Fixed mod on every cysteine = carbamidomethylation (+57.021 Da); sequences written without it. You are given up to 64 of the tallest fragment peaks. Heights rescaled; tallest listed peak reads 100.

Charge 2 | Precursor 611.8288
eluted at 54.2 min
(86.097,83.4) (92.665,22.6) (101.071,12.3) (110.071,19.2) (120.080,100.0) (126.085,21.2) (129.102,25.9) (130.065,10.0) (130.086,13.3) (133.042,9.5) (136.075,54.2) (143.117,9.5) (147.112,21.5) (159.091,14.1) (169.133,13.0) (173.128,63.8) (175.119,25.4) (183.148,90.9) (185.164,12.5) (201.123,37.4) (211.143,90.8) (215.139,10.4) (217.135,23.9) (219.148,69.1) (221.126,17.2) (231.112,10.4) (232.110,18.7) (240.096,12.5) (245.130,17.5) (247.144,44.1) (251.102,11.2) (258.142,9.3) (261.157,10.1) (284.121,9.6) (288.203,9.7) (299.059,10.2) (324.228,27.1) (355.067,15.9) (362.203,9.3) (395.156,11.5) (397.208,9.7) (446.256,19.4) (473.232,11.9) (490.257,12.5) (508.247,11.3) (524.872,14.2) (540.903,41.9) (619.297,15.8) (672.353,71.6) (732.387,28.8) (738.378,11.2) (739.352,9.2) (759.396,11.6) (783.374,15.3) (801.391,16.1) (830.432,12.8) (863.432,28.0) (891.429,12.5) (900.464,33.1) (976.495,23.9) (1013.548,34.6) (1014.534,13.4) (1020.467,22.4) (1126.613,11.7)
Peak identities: 86.097 -> imm. L/I; 101.071 -> imm. Q; 120.080 -> imm. F; 129.102 -> y_1-H2O; 130.086 -> y_1-NH3; 147.112 -> y_1; 219.148 -> a_2; 247.144 -> b_2; 362.203 -> y_3; 473.232 -> y_4-NH3; 490.257 -> y_4; 619.297 -> y_5; 732.387 -> y_6; 863.432 -> y_7; 976.495 -> y_8
Matches:
* VFLMIEQNTK, 99%
Molecular formula: C55H91N13O16S
Explained intensity: 31%
Backbone bonds with an ion: 7 of 9
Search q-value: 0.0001
Observed mass: 1221.643 Da

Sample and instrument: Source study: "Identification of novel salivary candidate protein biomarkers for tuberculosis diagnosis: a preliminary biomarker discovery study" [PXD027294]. Sample organism: Homo sapiens. Enzymatic digestion was performed using trypsin. Run on Q Exactive, fragmented with HCD.